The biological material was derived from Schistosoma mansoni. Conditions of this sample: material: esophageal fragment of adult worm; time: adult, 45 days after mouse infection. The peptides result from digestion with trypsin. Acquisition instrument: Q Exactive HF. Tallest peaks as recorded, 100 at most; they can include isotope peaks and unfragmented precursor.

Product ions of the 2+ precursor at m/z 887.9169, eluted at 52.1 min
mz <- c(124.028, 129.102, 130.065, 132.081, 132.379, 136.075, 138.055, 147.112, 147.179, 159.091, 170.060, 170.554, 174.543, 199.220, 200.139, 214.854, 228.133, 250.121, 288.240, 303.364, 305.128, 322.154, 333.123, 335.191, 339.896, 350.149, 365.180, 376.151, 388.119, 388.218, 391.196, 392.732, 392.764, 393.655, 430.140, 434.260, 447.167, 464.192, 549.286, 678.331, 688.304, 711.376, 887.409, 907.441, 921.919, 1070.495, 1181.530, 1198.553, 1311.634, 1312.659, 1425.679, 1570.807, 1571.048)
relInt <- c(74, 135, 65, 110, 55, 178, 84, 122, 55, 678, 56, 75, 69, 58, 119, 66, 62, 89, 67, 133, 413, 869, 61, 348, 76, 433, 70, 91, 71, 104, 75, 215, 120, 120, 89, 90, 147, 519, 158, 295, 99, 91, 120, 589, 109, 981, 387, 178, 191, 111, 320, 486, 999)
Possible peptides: {"WYNLQYTQEDVSTK": 0.99}
Theoretical neutral mass: 1773.8210 Da | Precursor mass error: -1.0 ppm | Share of listed intensity explained: 61% | Protein match: Nardilysin (M16 family) (A0A3Q0KQL3) | Location: 498-511 | Order taken from the database: W1-Y2, T7-Q8, S12-T13
Labelled peaks:
mz,ion
129.102,y1-H2O
136.075,imm Y
147.112,y1
159.091,imm W
200.139,internal NL-CO
228.133,internal NL
322.154,a2
335.191,y3
350.149,b2
391.196,internal YNL
434.260,y4
447.167,b3-NH3
464.192,b3
549.286,y5
678.331,y6
688.304,b5-NH3
907.441,y8
1070.495,y9
1181.530,y10-NH3
1198.553,y10
1311.634,y11
1425.679,y12